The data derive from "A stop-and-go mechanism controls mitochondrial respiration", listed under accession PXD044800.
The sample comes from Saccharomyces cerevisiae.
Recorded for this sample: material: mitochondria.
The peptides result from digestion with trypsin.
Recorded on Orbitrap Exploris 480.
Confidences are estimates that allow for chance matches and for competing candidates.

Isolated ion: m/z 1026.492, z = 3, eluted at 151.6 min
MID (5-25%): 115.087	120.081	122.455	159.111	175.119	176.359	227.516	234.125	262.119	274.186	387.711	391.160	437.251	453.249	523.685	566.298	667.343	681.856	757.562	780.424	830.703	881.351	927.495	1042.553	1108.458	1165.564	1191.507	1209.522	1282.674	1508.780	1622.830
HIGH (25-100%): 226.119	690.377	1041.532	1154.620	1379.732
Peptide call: DGQTNW[Oxidation]YNITVFNEPQINFLTEYVR
ID confidence: moderate
Other candidates: none in contention
Neutral mass: 3076.454 Da
Explained peaks: imm F 120.081; y1 175.119; int PQ 226.119; int FN-CO 234.125; int FN 262.119; y2 274.186; int FNE 391.160; y3 437.251; int PQIN 453.249; y4 566.298; y5 667.343; y11-NH3²⁺ 681.856; y11²⁺ 690.377; y6 780.424; b7 881.351; y7 927.495; y8 1041.532; b9 1108.458; y9 1154.620; b10-H2O 1191.507; b10 1209.522; y10 1282.674; y11 1379.732; y12 1508.780; y13 1622.830